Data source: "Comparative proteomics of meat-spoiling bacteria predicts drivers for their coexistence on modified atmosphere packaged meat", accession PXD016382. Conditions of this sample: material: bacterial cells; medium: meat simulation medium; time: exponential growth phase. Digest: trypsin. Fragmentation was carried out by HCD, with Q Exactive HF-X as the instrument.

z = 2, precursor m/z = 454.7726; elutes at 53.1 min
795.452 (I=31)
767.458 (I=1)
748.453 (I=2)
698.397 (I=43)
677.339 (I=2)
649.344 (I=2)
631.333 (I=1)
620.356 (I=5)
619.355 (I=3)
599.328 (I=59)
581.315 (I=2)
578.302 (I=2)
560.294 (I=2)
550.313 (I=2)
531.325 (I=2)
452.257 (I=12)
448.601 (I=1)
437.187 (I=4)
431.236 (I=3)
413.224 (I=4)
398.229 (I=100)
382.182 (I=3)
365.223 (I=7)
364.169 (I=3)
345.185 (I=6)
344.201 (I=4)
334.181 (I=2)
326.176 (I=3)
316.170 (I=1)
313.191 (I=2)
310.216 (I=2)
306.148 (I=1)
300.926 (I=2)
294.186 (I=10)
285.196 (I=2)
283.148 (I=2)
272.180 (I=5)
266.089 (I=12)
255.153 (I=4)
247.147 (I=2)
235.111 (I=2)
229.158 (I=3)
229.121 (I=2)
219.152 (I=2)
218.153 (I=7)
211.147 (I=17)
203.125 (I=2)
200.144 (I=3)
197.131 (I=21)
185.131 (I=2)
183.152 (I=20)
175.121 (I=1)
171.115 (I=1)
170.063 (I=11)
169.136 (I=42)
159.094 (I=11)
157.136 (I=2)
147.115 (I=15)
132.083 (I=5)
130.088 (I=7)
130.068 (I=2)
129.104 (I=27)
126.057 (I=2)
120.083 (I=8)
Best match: LPVFSFAK (99%)
Modified residues: none; Mass error: +15.3 ppm; Bond coverage: 7 of 7; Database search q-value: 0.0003; Observed mass: 907.531 Da; Residues the ladder does not order: none
Interpreted peaks:
147.115: y(1) +K
218.153: y(2) +A
365.223: y(3) +F
452.257: y(4) +S
599.328: y(5) +F
698.397: y(6) +V
795.452: y(7) +P
398.229: y(7)++
211.147: b(2) +LP
310.216: b(3) +V
129.104: y(1)-H2O
130.088: y(1)-NH3
200.144: y(2)-H2O
581.315: y(5)-H2O
183.152: a(2)
169.136: internal-PV-CO
197.131: internal-PV
219.152: internal-VF-CO
235.111: internal-FS
247.147: internal-VF
306.148: internal-SFA
316.170: internal-VFS-H2O
334.181: internal-VFS
344.201: internal-PVF
364.169: internal-FSF-H2O
382.182: internal-FSF
431.236: internal-PVFS
578.302: internal-PVFSF
649.344: internal-PVFSFA
120.083: imm F